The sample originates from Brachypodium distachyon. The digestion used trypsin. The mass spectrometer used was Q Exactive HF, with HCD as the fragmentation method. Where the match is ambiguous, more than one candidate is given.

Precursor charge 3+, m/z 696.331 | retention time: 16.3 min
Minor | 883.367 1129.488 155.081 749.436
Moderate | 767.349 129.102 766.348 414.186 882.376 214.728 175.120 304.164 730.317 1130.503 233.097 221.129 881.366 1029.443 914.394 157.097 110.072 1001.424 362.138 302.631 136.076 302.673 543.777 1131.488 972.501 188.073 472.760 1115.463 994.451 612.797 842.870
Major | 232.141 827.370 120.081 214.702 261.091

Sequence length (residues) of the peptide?
The peptide has 18 residues.

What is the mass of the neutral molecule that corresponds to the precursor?
The value is 2085.971 Da, the product of (m/z − 1.00728) and 3.

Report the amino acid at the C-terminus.
Residue: arginine (R).

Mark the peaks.
175.120 = y1+ +R; 232.141 = y2+ +G; 730.317 = y6+; 827.370 = y7+ +P; 414.186 = y7++; 914.394 = y8+ +S; 1001.424 = y9+ +S; 1115.463 = y10+ +N; 842.870 = y14++; 994.451 = y17++ +GFV; 157.097 = b2+ +VG; 304.164 = b3+ +F; 972.501 = b8+; 543.777 = b9++ +N; 129.102 = a2+; 155.081 = internal PG; 110.072 = imm. H; 120.081 = imm. F; 136.076 = imm. Y

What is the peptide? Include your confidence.
* VGFVFREHNSSPGYYDGR (99%)

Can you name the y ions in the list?
y1, y2, y6, y7, y8, y9, y10, y14 and y17.

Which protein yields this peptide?
Ribulose bisphosphate carboxylase small subunit, chloroplastic (LOC100840557, I1IIT7), residues 94 to 111 (other genes whose proteins hold it: 1).